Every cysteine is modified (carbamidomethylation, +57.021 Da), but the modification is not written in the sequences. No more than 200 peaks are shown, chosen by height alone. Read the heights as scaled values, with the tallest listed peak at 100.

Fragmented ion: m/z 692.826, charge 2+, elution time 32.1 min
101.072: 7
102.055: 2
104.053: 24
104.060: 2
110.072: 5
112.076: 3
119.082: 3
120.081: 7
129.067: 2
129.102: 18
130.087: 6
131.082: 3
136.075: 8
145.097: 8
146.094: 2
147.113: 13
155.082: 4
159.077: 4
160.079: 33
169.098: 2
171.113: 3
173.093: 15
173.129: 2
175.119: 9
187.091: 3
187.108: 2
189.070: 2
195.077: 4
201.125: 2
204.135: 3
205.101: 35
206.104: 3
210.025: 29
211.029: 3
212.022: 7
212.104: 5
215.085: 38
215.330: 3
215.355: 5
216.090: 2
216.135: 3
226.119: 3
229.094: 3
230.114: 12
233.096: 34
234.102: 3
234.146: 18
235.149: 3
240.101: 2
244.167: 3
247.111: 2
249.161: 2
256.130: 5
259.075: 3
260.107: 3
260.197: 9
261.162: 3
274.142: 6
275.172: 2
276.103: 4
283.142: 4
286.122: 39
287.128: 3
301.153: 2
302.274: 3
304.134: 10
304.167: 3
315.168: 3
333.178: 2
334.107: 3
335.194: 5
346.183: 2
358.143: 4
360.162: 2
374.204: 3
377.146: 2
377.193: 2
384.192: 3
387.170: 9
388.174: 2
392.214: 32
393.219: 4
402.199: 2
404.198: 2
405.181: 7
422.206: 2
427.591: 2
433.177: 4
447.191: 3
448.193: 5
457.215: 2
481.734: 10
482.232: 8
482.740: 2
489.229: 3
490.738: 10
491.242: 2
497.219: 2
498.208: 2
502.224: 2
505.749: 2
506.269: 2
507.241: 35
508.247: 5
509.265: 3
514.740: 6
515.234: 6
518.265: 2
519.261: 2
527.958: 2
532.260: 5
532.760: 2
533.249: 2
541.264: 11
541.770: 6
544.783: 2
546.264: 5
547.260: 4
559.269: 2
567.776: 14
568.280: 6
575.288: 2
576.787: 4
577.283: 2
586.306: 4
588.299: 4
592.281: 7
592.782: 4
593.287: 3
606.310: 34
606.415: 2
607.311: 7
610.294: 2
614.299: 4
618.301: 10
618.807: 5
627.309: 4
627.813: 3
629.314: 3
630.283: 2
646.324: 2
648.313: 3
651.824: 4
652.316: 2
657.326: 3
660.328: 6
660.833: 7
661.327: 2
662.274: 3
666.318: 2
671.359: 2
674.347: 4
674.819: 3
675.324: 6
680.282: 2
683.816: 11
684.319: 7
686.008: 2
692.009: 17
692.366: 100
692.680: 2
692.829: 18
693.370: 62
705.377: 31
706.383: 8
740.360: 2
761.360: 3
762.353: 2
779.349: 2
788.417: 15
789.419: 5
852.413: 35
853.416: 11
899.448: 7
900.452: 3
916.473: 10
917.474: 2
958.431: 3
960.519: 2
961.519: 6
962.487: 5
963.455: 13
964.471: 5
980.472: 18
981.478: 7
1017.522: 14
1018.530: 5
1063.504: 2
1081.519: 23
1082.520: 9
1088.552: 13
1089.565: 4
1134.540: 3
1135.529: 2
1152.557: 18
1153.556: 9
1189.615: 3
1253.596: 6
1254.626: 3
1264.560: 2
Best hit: MTATQM(ox)VVDGTSK
Estimated confidence: very strong
Next best: none found
Matched intensity: 61%
Cleavages seen: 12 of 12
Taxon: Ectocarpus siliculosus
Cleavage: one end was not made by the enzyme
Order not fixed by the main ion series: none
Peaks accounted for: imm. Q (101.072) | imm. M (104.053) | y1-H2O (129.102) | y1-NH3 (130.087) | internal-GT-CO (131.082) | internal-TA-CO (145.097) | y1 (147.113) | internal-TA-H2O (155.082) | internal-GT (159.077) | internal-TA (173.093) | a2 (205.101) | a2 iso1 (206.104) | internal-TQ-H2O (212.104) | b2-H2O (215.085) | b2-H2O iso1 (216.090) | y2-H2O (216.135) | internal-TQ (230.114) | b2 (233.096) | b2 iso1 (234.102) | y2 (234.146) | y2 iso1 (235.149) | internal-M(ox)V (247.111) | internal-TAT-H2O (256.130) | internal-TAT (274.142) | internal-QM(ox) (276.103) | internal-ATQ-H2O (283.142) | b3-H2O (286.122) | b3-H2O iso1 (287.128) | internal-ATQ (301.153) | b3 (304.134) | y3 (335.194) | internal-M(ox)VV (346.183) | y4-H2O (374.204) | b4-H2O (387.170) | b4-H2O iso1 (388.174) | y4 (392.214) | y4 iso1 (393.219) | internal-TATQ (402.199) | b4 (405.181) | y9-H2O^2 (481.734) | y9-H2O^2 iso1 (482.232) | y5-H2O (489.229) | y9^2 (490.738) | y9^2 iso1 (491.242) | y5 (507.241) | y5 iso1 (508.247) | y10-CH4SO^2 (509.265) | b5-H2O (515.234) | y10-H2O^2 (532.260) | y10-H2O^2 iso1 (532.760) | y10^2 (541.264) | y10^2 iso1 (541.770) | y11-CH4SO^2 (544.783) | y11-H2O^2 (567.776) | y11-H2O^2 iso1 (568.280) | y11^2 (576.787) | y11^2 iso1 (577.283) | y6-H2O (588.299) | y6 (606.310) | y6 iso1 (607.311) | y12-H2O^2 (618.301) | y12-H2O^2 iso1 (618.807) | y12^2 (627.309) | y12^2 iso1 (627.813) | precursor-H2O^2 (683.816) | precursor-H2O^2 iso1 (684.319) | precursor^2 (692.829) | y7 (705.377) | y7 iso1 (706.383) | b7 (779.349) | y8-CH4SO (788.417) | y8-CH4SO iso1 (789.419) | y8 (852.413) | y8 iso1 (853.416) | y9-CH4SO (916.473) | y9-CH4SO iso1 (917.474) | y9-NH3 (963.455) | y9 (980.472) | y9 iso1 (981.478) | y10-CH4SO (1017.522) | y10-CH4SO iso1 (1018.530) | y10-H2O (1063.504) | y10 (1081.519) | y10 iso1 (1082.520) | y11-CH4SO (1088.552) | y11-H2O (1134.540) | y11-NH3 (1135.529) | y11 (1152.557) | y11 iso1 (1153.556) | y12 (1253.596)

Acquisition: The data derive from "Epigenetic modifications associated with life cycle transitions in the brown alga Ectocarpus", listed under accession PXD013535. The sample material stems from Ectocarpus siliculosus. Recorded for this sample: strain: Ec32; material: histones from isolated nuclei; extract: acid-extracted histones, SDS-PAGE gel band, protease digest. Digestion protease: trypsin. Spectra from Q Exactive HF-X, fragmentation method HCD.